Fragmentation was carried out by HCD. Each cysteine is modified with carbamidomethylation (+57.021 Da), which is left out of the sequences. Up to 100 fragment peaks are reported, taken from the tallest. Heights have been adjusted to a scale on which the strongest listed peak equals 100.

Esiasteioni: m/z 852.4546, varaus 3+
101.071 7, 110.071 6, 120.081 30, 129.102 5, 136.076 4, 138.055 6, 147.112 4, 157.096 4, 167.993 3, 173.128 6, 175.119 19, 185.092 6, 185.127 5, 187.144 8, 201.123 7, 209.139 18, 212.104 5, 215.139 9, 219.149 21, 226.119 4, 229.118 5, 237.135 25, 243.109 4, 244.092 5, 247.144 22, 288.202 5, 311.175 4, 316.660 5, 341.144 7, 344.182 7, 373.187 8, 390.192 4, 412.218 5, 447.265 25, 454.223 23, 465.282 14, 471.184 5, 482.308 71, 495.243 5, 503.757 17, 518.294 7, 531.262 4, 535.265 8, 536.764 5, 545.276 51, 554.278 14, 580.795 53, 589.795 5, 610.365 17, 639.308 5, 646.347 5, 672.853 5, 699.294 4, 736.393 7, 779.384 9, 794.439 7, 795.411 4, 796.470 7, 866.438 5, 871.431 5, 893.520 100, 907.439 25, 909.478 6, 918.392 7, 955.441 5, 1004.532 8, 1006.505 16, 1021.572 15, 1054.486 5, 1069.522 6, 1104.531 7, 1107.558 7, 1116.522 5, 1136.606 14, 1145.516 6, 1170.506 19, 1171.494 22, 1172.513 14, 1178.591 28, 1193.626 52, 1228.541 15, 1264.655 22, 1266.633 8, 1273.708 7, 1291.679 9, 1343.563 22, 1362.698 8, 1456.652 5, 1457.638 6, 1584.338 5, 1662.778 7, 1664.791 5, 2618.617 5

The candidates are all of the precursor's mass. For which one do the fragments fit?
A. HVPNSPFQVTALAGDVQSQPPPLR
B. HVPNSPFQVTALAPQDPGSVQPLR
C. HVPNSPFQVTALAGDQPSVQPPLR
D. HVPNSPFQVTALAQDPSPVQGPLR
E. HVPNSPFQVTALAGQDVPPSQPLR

C
b and y ions that find a matching peak: 24 for A, 20 for B, 27 for C, 20 for D and 24 for E.

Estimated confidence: 99%
Ion assignments:
175.119,y1
288.202,y2
482.308,y4
610.365,y5
796.470,y7
893.520,y8
447.265,y8^2
1021.572,y9
1136.606,y10
1193.626,y11
1264.655,y12
237.135,b2
535.265,b5
316.660,b6^2
779.384,b7
390.192,b7^2
907.439,b8
454.223,b8^2
1006.505,b9
503.757,b9^2
1107.558,b10
554.278,b10^2
1178.591,b11
589.795,b11^2
1291.679,b12
646.347,b12^2
1362.698,b13
465.282,y4-NH3
495.243,b9-NH3^2
545.276,b10-H2O^2
580.795,b11-H2O^2
672.853,b13-H2O^2
871.431,b17-H2O^2
209.139,a2
157.096,internal SP-CO
173.128,internal VT-CO
185.092,internal SP
185.127,internal AL
201.123,internal VT
212.104,internal PN
226.119,internal QP
244.092,internal DQ
341.144,internal DQP
373.187,internal PFQ
412.218,internal QPSV
101.071,immonium Q
110.071,immonium H
120.081,immonium F